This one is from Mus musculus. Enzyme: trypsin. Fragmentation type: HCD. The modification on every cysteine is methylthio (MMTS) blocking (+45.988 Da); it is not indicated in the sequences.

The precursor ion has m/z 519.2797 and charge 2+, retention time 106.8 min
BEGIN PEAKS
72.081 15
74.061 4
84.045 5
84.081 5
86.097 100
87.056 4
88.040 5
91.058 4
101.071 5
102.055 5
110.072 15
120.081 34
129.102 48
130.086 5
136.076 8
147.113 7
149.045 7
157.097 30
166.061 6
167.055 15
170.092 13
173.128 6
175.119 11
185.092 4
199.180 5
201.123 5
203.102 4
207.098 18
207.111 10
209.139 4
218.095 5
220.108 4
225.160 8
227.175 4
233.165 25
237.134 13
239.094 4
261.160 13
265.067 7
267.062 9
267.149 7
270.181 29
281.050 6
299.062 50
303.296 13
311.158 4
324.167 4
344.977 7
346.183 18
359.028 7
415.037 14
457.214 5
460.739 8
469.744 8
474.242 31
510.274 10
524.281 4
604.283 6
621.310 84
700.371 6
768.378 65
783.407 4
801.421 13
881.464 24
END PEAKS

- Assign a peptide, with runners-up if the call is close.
  GVLFFQGNR
Conf.: 99%

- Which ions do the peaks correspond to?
  86.10: L/I immonium, 621.31: y5, 768.38: y6, 129.10: a2, 120.08: F immonium, 474.24: y4, 157.10: b2, 270.18: b3, 233.17: int LF-CO, 881.46: y7, 346.18: y3, 72.08: V immonium, 261.16: int LF, 175.12: y1, 510.27: precursor-H2O++, 604.28: y5-NH3, 84.05: Q-NH3 immonium, 457.21: y4-NH3, 101.07: Q immonium, 311.16: y5++, 87.06: N immonium

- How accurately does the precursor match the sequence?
  Referenced to the computed m/z of 519.2800, the error is -0.5 ppm.

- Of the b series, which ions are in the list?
  b2 and b3.

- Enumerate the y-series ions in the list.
  y1, y3, y4, y5, y6 and y7.